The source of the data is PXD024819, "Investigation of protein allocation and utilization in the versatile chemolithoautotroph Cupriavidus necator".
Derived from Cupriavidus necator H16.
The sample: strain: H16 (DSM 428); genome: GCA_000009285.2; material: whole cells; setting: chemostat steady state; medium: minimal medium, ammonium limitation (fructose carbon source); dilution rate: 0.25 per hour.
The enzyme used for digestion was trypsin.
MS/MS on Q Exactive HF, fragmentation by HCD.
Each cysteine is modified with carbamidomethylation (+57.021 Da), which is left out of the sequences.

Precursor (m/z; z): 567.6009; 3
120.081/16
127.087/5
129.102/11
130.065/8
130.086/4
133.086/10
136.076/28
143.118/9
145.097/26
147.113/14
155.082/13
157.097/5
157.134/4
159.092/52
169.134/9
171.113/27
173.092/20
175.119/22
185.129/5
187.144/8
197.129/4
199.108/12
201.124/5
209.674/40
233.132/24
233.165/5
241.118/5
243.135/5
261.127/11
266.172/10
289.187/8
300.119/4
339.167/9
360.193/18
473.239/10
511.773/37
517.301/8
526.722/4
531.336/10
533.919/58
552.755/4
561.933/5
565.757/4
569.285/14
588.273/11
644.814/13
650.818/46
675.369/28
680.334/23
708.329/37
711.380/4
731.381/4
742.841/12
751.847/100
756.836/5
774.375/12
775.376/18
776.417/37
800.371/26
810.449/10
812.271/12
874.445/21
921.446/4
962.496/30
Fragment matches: y1 = 175.119 | y4 = 531.336 | y4²⁺ = 266.172 | y8²⁺ = 511.773 | y9²⁺ = 569.285 | y10²⁺ = 650.818 | y11²⁺ = 708.329 | y12²⁺ = 751.847 | y13²⁺ = 800.371 | y13³⁺ = 533.919 | b2 = 199.108 | y12-H2O²⁺ = 742.841 | a2 = 171.113 | internal-PSD = 300.119 | Y immonium = 136.076
Potential peptides:
1) TPSDYDYNVDVTRR (confidence 99%)
PTMs: none
Chemical formula: C72H109N21O27
Theoretical neutral mass: 1699.7802 Da
Mass error: +0.4 ppm
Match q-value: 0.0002
Organism: Cupriavidus necator
Stretches of unproven order: Y7-D10, V11-R13
Probable co-eluting peptide: TAWTSAEVAAK (2+, m/z 567.79): y1 = 147.113 | b2 = 173.092 | y3 = 289.187 | y5 = 517.301 | y7 = 675.369 | y8 = 776.417 | y9 = 962.496